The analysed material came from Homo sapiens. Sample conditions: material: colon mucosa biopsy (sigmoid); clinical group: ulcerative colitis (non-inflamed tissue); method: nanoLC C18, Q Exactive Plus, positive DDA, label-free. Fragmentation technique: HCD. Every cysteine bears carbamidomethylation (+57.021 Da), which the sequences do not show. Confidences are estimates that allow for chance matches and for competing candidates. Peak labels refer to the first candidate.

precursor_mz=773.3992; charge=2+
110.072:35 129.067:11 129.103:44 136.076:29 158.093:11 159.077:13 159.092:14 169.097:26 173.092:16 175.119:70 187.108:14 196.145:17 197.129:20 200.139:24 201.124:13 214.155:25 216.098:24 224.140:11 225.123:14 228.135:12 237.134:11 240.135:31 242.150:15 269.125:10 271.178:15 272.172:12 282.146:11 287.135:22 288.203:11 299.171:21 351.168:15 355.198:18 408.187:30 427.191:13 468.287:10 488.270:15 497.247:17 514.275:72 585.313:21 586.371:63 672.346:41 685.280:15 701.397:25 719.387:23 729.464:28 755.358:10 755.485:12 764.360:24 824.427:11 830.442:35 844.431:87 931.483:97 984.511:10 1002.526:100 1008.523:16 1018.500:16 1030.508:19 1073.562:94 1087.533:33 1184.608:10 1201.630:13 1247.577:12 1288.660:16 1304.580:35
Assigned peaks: {"175.119": "y1", "288.203": "y2", "586.371": "y5", "701.397": "y6", "830.442": "y7", "931.483": "y8", "1002.526": "y9", "1073.562": "y10", "1201.630": "y11", "1288.660": "y12", "187.108": "b2", "158.093": "y1-NH3", "271.178": "y2-NH3", "984.511": "y9-H2O", "1184.608": "y11-NH3", "169.097": "b2-H2O", "240.135": "b3-H2O", "269.125": "internal ASQ-H2O", "287.135": "internal ASQ", "299.171": "internal GQL"}
Putative peptide: VSASQAATEDGQLLR 0.99
Molecular formula: C63H108N20O25; Calculated mass: 1544.7794 Da; Precursor mass error: +2.8 ppm; Share of listed intensity explained: 42%; From protein: Talin-1 (TLN1, Q9Y490); Residues: 751-765; Residues whose order the peaks leave open: V1-S2, G11-L13